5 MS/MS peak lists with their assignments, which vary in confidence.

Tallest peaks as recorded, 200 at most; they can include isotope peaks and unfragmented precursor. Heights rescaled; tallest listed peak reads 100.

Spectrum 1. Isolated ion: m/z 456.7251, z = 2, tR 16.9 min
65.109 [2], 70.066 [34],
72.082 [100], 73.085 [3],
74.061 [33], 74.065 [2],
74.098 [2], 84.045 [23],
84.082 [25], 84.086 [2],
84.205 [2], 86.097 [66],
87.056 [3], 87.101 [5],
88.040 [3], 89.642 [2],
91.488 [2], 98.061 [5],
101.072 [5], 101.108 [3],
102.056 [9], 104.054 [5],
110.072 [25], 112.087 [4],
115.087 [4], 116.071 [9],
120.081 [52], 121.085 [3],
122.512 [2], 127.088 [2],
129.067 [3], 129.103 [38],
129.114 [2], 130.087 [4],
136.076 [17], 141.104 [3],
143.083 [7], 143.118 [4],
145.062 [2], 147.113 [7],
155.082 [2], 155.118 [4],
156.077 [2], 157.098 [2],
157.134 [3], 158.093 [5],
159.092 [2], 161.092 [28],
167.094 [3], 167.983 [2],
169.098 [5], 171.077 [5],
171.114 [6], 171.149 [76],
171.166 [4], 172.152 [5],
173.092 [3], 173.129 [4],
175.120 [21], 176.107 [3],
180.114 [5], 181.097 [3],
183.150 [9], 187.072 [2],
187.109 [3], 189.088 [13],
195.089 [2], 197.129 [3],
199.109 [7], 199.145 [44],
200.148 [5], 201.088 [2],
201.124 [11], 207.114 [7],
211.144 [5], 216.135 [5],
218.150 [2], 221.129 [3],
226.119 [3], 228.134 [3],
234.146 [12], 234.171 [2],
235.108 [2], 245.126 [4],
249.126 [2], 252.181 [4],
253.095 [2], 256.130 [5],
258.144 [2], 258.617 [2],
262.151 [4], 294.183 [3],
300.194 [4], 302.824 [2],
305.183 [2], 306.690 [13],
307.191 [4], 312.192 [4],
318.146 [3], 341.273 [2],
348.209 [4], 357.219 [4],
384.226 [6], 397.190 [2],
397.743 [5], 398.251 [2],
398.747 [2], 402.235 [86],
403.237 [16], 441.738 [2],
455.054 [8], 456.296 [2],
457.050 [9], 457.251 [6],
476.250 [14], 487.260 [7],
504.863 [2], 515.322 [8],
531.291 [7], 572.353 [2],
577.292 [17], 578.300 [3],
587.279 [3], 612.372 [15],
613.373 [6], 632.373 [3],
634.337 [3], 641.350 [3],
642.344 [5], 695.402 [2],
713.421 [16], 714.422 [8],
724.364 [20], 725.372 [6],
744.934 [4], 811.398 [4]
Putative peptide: TSFTS(+27.99)VSR
Probability: 70%
What each peak is: immonium V 72.082 | immonium F 120.081 | a1 74.061 | a2 161.092 | y1 175.120 | y6 724.364 | y5 577.292 | y4 476.250 | b2 189.088 | y6 iso1 725.372 | y1-NH3 158.093 | b2-H2O 171.077 | y7 811.398 | immonium R-NH3 112.087 | y2-NH3 245.126 | y2 262.151 | b3-H2O 318.146 | y5 iso1 578.300 | immonium V iso1 73.085 | immonium F iso1 121.085 | immonium R 129.114

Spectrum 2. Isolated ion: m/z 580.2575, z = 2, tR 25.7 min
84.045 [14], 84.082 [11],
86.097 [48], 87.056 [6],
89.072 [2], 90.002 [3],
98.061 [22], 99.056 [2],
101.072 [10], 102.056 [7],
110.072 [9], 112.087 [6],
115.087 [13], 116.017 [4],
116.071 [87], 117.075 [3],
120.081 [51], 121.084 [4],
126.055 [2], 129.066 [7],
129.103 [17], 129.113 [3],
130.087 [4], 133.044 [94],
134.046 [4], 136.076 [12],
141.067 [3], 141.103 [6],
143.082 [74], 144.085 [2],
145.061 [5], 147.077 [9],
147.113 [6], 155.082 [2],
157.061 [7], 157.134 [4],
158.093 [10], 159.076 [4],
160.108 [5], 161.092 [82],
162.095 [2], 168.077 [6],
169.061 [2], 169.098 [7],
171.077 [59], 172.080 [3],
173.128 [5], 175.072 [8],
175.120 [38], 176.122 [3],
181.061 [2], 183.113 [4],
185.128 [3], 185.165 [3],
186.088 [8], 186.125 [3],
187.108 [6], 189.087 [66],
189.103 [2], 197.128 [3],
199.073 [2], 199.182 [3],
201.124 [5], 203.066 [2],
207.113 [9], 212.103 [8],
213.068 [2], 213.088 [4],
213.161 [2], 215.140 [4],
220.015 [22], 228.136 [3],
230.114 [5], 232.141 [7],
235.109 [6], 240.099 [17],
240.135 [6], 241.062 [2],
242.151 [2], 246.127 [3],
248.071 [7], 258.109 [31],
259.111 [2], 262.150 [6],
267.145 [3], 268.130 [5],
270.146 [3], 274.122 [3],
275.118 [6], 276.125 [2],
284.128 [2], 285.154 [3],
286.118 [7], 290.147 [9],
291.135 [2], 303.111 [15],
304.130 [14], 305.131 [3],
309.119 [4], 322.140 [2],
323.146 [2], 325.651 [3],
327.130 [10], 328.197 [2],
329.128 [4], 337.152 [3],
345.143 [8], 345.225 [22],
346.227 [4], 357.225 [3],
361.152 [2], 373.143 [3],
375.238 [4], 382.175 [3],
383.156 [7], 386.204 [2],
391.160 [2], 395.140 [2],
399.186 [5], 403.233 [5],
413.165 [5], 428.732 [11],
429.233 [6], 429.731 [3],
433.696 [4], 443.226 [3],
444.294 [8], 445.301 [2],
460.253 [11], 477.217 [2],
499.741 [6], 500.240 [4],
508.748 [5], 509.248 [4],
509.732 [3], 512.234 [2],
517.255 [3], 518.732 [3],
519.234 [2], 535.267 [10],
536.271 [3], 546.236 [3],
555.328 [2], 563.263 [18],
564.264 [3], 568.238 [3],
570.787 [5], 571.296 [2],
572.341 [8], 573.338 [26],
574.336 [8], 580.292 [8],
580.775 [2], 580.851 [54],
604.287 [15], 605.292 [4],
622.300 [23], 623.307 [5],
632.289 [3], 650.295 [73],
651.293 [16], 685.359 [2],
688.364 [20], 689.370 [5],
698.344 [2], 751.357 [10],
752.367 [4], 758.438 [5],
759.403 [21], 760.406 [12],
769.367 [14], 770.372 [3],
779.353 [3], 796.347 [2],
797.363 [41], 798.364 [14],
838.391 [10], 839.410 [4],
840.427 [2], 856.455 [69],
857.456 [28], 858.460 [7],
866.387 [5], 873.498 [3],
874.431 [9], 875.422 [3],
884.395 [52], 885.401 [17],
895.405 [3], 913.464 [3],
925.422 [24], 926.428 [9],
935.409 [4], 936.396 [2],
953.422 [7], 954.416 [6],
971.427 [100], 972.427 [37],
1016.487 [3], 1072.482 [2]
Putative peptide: STSSFSC(+57.02)LS(+27.99)R
Probability: 75%
Next best: STSSFS(+27.99)C(+57.02)LSR (10%)
Positional isomers that this scan does not fully resolve.
What each peak is (best match): y8 971.427 | immonium C(cam) 133.044 | a2 161.092 | y5 650.295 | b2 189.087 | b2-H2O 171.077 | y7 884.395 | immonium F 120.081 | immonium L/I 86.097 | y6 797.363 | y1 175.120 | y8 iso1 972.427 | b3-H2O 258.109 | y4 563.263 | y7 iso1 885.401 | y5 iso1 651.293 | internal SSF-H2O 304.130 | y6 iso1 798.364 | y1-NH3 158.093 | internal SS-CO 147.077 | internal SF-CO 207.113 | y2 290.147 | b4-H2O 345.143 | internal SS 175.072 | internal SC(+57.02) 248.071 | y8-H2O 953.422 | internal SS-H2O 157.061 | immonium R-NH3 112.087 | internal SF 235.109 | y7-H2O 866.387 | y3 403.233 | y6 2+ 399.186 | y7-H2O 2+ 433.696 | immonium C(cam) iso1 134.046 | immonium F iso1 121.084 | internal C(+57.02)L 274.122 | y4 iso1 564.264 | internal C(+57.02)L-CO 246.127 | y4-NH3 546.236 | y5 2+ 325.651 | immonium R 129.113 | b2-H2O iso1 172.080 | y5-H2O 632.289 | internal SSF-H2O iso1 305.131 | y6-H2O 779.353 | y1 iso1 176.122 | internal SC(+57.02)L 361.152 | internal FSC(+57.02) 395.140 | a2 iso1 162.095 | y8-H2O 2+ 477.217 | internal SSF 322.140 | y9 1072.482 | b3-H2O iso1 259.111 | y3-NH3 386.204

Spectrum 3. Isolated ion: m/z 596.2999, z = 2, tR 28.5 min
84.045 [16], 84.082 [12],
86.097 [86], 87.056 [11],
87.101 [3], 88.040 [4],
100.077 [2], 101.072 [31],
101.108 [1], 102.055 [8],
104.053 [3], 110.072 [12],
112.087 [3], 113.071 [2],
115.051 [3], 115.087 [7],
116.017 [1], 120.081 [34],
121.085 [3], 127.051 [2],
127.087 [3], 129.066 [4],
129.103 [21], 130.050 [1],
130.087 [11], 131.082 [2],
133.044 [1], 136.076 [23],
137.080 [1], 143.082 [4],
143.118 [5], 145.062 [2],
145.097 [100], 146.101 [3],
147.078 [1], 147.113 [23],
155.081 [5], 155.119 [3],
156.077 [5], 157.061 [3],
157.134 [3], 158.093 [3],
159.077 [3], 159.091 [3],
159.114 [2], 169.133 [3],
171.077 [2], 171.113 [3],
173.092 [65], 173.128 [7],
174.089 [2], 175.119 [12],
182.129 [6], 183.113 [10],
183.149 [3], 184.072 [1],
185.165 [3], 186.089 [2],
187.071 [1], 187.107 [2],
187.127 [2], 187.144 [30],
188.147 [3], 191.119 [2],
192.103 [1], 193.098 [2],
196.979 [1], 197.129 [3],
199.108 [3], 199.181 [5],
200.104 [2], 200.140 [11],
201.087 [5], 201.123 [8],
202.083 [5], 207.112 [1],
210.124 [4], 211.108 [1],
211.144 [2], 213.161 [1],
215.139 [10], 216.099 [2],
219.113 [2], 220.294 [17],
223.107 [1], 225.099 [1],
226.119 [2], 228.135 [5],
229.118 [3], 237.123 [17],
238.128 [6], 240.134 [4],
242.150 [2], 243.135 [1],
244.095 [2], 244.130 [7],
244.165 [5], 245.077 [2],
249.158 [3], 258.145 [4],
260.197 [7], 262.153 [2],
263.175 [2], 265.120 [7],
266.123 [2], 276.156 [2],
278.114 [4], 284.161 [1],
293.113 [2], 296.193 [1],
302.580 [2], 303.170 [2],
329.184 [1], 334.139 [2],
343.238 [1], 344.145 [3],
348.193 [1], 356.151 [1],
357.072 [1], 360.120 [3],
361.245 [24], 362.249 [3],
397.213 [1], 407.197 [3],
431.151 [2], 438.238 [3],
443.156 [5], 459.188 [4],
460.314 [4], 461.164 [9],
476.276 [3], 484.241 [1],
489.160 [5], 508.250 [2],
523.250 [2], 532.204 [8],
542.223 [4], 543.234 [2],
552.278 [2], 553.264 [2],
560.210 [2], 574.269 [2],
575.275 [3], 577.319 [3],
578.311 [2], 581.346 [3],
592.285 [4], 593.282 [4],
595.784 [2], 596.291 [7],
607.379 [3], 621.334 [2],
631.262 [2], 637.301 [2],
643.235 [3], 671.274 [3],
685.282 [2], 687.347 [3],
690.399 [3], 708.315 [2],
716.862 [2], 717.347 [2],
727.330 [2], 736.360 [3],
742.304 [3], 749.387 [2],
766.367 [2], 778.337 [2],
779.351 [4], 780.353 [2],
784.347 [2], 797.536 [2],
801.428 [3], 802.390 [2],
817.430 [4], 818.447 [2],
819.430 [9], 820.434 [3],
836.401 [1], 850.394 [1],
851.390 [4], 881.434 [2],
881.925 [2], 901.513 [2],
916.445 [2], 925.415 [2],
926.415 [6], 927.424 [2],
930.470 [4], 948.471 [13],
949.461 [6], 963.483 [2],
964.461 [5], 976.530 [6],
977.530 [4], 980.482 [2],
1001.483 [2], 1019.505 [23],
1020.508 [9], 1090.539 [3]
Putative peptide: TAAEN(-17.03)DFVTLK
Probability: 75%
What each peak is: a2 145.097 | immonium L/I 86.097 | b2 173.092 | immonium F 120.081 | internal TL-CO 187.144 | y3 361.245 | y9 1019.505 | y1 147.113 | y1-H2O 129.103 | immonium E-H2O 84.045 | y8 948.471 | immonium K-NH3 84.082 | y1-NH3 130.087 | internal TL 215.139 | internal VT-H2O 183.113 | y7 819.430 | y9 iso1 1020.508 | immonium E 102.055 | internal VT 201.123 | y2 260.197 | internal AA-CO 115.087 | b3 244.130 | internal VT-CO 173.128 | internal EN(-17.03)DF 489.160 | internal AE 201.087 | b2-H2O 155.081 | internal AA 143.082 | immonium D 88.040 | internal N(-17.03)DFV 459.188 | y4 460.314 | y5 607.379 | immonium F iso1 121.085 | y7 iso1 820.434 | internal TL-H2O 197.129 | immonium L/I iso1 87.101 | a2 iso1 146.101 | internal TL-CO iso1 188.147 | y10 1090.539 | internal N(-17.03)DF 360.120 | y3 iso1 362.249 | b3-H2O 226.119 | internal FVT 348.193 | y3-H2O 343.238 | immonium K 101.108

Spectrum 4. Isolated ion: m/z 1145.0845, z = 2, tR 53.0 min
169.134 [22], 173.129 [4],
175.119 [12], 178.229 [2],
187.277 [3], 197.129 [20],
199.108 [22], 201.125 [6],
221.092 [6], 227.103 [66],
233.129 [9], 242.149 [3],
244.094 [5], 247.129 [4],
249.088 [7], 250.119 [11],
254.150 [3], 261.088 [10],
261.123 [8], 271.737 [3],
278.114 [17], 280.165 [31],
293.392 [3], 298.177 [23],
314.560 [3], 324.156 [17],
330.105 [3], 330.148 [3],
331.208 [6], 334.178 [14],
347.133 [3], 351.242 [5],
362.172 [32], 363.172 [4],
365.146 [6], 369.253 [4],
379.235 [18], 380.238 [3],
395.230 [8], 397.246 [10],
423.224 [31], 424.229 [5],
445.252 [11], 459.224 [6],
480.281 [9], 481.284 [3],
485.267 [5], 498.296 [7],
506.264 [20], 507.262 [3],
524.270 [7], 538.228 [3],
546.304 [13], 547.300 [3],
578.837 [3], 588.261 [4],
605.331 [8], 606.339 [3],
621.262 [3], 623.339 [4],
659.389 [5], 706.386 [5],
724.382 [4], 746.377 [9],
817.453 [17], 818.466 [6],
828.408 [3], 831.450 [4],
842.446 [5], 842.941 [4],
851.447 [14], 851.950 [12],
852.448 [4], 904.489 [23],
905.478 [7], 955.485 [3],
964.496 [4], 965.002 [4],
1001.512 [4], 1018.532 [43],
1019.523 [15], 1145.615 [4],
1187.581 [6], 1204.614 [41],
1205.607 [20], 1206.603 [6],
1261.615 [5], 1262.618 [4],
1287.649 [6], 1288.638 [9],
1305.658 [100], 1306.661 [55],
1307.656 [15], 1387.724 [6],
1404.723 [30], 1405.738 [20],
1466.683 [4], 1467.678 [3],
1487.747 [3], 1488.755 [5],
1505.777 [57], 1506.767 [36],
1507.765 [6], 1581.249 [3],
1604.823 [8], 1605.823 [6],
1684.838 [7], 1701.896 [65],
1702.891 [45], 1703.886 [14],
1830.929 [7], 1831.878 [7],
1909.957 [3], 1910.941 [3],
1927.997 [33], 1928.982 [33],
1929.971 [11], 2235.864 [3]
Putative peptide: (+27.99)-GYLPEPVTVTWNSGTLTNGVR
Probability: 80%
What each peak is: y12 1305.658 | internal PE 227.103 | y16 1701.896 | y14 1505.777 | y12 iso1 1306.661 | y16 iso1 1702.891 | y10 1018.532 | y11 1204.614 | y18 1927.997 | b3 362.172 | internal PEPV 423.224 | internal PVT-H2O 280.165 | y13 1404.723 | y9 904.489 | internal PVT 298.177 | internal PV-CO 169.134 | internal PE-CO 199.108 | y13 iso1 1405.738 | internal PV 197.129 | internal PEP 324.156 | y8 817.453 | y12 iso2 1307.656 | y16 iso2 1703.886 | a3 334.178 | y16 2+ 851.447 | y5 546.304 | y1 175.119 | y16 2+ iso1 851.950 | y4 445.252 | internal PVTV 397.246 | y12-NH3 1288.638 | y15 1604.823 | internal PEPVT 524.270 | b2 249.088 | y17 1830.929 | internal PVTVT 498.296 | a2 221.092 | y3 331.208 | internal VT 201.125 | y11-NH3 1187.581 | y15 iso1 1605.823 | y12-H2O 1287.649 | b4 459.224 | internal PEPV iso1 424.229 | y14-NH3 1488.755 | y16-H2O 2+ 842.446 | y6 659.389 | y16 2+ iso2 852.448 | internal VT-CO 173.129 | b3 iso1 363.172 | y18 2+ 964.496 | y10-NH3 1001.512 | internal PEPVTV 623.339 | b5 588.261 | y16-H2O 2+ iso1 842.941 | y18 2+ iso1 965.002 | y18-H2O 1909.957 | y18-H2O 2+ 955.485 | y14-H2O 1487.747

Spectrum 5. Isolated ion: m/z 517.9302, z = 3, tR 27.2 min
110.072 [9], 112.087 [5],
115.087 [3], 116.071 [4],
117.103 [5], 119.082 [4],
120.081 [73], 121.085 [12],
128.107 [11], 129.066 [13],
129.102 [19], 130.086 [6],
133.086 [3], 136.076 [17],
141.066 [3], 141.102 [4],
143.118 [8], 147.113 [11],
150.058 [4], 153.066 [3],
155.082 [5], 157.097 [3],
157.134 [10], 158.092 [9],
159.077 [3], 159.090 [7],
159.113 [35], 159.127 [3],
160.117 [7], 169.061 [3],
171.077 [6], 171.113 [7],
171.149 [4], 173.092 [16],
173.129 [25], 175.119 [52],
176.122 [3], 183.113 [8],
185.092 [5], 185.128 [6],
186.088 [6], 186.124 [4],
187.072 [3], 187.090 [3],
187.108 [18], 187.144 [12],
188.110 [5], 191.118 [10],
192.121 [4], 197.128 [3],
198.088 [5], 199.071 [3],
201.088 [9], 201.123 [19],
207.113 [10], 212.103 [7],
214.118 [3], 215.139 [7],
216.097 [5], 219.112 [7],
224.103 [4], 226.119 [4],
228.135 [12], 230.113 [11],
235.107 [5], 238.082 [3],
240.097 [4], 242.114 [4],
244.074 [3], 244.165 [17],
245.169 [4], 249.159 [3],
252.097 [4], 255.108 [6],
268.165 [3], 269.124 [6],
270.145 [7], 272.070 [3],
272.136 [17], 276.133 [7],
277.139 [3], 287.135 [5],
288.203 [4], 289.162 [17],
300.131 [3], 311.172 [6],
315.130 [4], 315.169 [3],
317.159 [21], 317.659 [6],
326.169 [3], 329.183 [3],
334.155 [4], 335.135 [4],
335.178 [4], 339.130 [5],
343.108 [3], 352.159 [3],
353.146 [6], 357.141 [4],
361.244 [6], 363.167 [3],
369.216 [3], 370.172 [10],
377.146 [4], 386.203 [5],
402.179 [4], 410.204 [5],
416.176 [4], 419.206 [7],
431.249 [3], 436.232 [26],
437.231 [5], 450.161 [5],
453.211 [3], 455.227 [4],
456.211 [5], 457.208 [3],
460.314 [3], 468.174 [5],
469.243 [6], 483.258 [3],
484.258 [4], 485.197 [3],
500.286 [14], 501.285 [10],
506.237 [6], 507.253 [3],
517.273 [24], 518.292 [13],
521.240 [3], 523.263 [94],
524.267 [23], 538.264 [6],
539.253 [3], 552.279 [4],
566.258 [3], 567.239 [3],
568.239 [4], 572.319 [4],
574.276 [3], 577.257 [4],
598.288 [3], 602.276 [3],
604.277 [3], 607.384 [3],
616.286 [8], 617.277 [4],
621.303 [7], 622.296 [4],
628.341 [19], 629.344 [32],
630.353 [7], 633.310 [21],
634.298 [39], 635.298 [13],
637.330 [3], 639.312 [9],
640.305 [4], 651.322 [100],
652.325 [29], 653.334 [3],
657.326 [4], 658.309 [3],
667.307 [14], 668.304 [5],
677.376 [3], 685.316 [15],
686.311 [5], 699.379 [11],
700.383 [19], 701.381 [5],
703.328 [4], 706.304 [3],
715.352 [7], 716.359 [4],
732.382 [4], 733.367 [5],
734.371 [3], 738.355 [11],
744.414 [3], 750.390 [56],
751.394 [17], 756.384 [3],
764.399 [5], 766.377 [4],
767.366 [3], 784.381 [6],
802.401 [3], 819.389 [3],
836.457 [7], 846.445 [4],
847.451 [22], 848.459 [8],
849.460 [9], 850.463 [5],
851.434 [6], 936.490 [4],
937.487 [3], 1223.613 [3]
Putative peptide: VTQGTT(+27.99)SVVQSFNR
Probability: 65%
Next best: VTQGT(+27.99)TSVVQSFNR (15%); VTQGTTS(+27.99)VVQSFNR (5%)
Positional isomers that this scan does not fully resolve.
What each peak is (best match): y5 651.322 | y4 523.263 | immonium F 120.081 | y6 750.390 | y1 175.119 | y5-NH3 634.298 | internal SV-CO 159.113 | y5 iso1 652.325 | y3 436.232 | a2 173.129 | y4 iso1 524.267 | y5-H2O 633.310 | y5-H2O 2+ 317.159 | b2 201.123 | internal SV 187.108 | y6 iso1 751.394 | y2-NH3 272.136 | y2 289.162 | b7-H2O 685.316 | y5-NH3 iso1 635.298 | internal VQ 228.135 | immonium F iso1 121.085 | internal TQ 230.113 | internal SF-CO 207.113 | y1-NH3 158.092 | y7 849.460 | b2-H2O 183.113 | y3-NH3 419.206 | internal SV-CO iso1 160.117 | internal TQ-H2O 212.103 | internal TQG-H2O 269.124 | y4-NH3 506.237 | y5-H2O 2+ iso1 317.659 | internal QG 186.088 | b8-H2O 784.381 | b5-H2O 469.243 | b3-H2O 311.172 | internal SV iso1 188.110 | internal SF 235.107 | immonium R-NH3 112.087 | internal QS 216.097 | b4 386.203 | internal TQG 287.135 | y6-NH3 733.367 | internal QS-H2O 198.088 | y7 iso1 850.463 | y8 936.490 | b7 703.328 | internal QGTT(+27.99) 416.176 | y6-H2O 732.382 | y5 iso2 653.334 | y8 iso1 937.487 | internal GT 159.077 | internal QSF 363.167 | internal GT-H2O 141.066 | internal VQS 315.169 | y11 1223.613 | b3 329.183 | b6-H2O 598.288 | y6-NH3 iso1 734.371 | b8 802.401 | y1 iso1 176.122

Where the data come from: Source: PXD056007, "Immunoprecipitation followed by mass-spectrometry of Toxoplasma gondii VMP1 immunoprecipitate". Species: Toxoplasma gondii RH. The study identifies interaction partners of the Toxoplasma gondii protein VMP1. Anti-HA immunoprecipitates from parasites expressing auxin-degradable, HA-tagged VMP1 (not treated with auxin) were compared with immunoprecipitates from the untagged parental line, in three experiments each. Experimental condition: strain: RH TIR1; material: tachyzoites grown in human foreskin fibroblasts; genotype: VMP1 auxin-inducible degron, HA-tagged; treatment: no auxin (IAA); time: 48 h post-infection; extract: anti-HA immunoprecipitate. The protease here was trypsin. MS2 spectra: HCD, acquired on Q Exactive HF.